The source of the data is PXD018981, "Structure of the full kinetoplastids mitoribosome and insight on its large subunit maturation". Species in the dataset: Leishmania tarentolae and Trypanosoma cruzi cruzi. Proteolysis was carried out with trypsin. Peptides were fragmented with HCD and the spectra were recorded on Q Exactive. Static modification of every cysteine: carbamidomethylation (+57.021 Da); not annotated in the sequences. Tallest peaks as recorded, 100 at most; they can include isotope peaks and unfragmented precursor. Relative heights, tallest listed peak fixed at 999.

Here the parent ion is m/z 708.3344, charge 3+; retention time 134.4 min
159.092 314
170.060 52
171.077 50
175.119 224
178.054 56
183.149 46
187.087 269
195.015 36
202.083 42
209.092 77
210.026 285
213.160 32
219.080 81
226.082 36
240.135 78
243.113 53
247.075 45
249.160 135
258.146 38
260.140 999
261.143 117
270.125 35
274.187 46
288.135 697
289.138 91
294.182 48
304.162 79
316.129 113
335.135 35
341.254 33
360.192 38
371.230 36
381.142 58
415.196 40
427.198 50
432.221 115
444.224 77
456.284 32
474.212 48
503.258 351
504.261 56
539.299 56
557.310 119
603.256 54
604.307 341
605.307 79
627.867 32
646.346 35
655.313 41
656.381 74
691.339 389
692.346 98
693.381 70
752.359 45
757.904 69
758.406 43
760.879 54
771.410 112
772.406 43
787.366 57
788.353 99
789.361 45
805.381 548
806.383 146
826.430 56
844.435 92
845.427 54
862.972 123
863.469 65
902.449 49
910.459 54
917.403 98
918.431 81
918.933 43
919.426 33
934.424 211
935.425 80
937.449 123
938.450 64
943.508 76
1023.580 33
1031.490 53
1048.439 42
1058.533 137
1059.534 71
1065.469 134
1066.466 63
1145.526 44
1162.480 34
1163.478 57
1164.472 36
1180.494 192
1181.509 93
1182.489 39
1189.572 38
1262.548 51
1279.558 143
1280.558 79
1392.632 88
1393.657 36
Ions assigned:
y1	175.119
y2	304.162
y3	432.221
y4	503.258
y5	604.307
y6	691.339
y7	805.381
y8	934.424
y9	1065.469
y10	1180.494
y11	1279.558
y12	1392.632
y13 2+	760.879
y15 2+	918.431
b2	288.135
b3	474.212
b4	603.256
b6	844.435
b7	943.508
b8	1058.533
b9	1189.572
y3-NH3	415.196
y7-H2O	787.366
y7-NH3	788.353
y8-NH3	917.403
y9-NH3	1048.439
y10-H2O	1162.480
y10-NH3	1163.478
y11-NH3	1262.548
y13-NH3 2+	752.359
b2-H2O	270.125
b6-H2O	826.430
a2	260.140
int NS	202.083
int LV	213.160
int DM-CO	219.080
int EK-H2O	240.135
int DM	247.075
int EK	258.146
int WE	316.129
int KLV	341.254
int EKL	371.230
int WEK	444.224
int KLVD	456.284
int WEKL	557.310
imm(W)	159.092
a2 M+1	261.143
b2 M+1	289.138
y4 M+1	504.261
y5 M+1	605.307
y6 M+1	692.346
y7-NH3 M+1	789.361
y7 M+1	806.383
y15 2+ M+1	918.933
y8 M+1	935.425
b8 M+1	1059.534
y9 M+1	1066.466
y10-NH3 M+1	1164.472
y11 M+1	1280.558
Best candidate: TWWEKLVDMENSTAQER
Assignment confidence: near certain, 99%
Calculated mass: 2121.9790 Da
Precursor error: +1.1 ppm
Matched intensity: 73%
Bonds covered: 15 of 16
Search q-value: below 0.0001
Protein: Mitochondrial small ribosomal subunit Rsm22 (LtaPh_2403200, A0A640KIN5)
Residues: 458-474
Stretches of unproven order: T1-W2